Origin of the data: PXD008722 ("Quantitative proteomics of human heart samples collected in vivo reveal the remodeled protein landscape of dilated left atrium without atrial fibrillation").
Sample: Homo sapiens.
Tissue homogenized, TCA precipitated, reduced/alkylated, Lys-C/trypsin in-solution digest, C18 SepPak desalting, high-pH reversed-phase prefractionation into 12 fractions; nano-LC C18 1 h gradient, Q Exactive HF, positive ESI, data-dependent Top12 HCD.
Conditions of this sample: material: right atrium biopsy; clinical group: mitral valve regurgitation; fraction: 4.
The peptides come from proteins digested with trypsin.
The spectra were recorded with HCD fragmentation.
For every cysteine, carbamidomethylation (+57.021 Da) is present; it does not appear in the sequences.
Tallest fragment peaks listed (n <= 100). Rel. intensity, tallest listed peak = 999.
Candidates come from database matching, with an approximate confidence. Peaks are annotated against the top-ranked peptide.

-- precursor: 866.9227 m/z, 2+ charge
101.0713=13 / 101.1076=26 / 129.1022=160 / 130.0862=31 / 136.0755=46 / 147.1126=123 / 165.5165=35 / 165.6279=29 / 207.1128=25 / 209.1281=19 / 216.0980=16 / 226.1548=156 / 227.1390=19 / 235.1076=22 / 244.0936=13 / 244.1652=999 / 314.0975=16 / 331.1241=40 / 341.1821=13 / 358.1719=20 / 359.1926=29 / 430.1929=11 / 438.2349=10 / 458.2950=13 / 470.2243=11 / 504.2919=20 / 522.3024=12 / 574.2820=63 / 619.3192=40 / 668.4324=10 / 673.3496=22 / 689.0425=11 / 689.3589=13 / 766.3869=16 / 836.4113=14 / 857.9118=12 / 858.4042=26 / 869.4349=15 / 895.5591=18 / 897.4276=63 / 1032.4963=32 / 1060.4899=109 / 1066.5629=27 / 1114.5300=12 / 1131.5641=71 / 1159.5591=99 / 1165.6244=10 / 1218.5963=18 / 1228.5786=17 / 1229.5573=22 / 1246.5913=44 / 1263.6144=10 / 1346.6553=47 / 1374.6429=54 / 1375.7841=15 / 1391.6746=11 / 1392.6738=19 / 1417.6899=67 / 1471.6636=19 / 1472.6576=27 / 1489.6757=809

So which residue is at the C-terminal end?
Lysine (K).

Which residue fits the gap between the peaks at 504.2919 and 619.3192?
The separation is 115.0273, consistent with aspartate (D) at residue mass 115.0269.

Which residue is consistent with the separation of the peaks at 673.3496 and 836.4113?
Gap of 163.0617 observed, consistent with residue mass 163.0633 for tyrosine (Y).

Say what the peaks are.
  147.1126 y1
  244.1652 y2
  359.1926 y3
  574.2820 y5
  673.3496 y6
  836.4113 y7
  1114.5300 y9
  1229.5573 y10
  235.1076 b2
  504.2919 b4
  619.3192 b5
  766.3869 b6
  897.4276 b7
  1060.4899 b8
  1159.5591 b9
  1246.5913 b10
  1374.6429 b11
  1489.6757 b12
  129.1022 y1-H2O
  130.0862 y1-NH3
  226.1548 y2-H2O
  227.1390 y2-NH3
  341.1821 y3-H2O
  470.2243 y4-NH3
  1228.5786 b10-H2O
  1471.6636 b12-H2O
  1472.6576 b12-NH3
  207.1128 a2
  869.4349 a7
  1032.4963 a8
  1131.5641 a9
  1218.5963 a10
  1346.6553 a11
  857.9118 prec-H2O^2
  858.4042 prec-NH3^2
  216.0980 int. SQ
  244.0936 int. QD
  331.1241 int. SQD
  430.1929 int. VSQD
  101.0713 immonium Q
  101.1076 immonium K
  136.0755 immonium Y

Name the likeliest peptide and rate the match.
AYLRDFMYVSQDPK (very strong, 99%)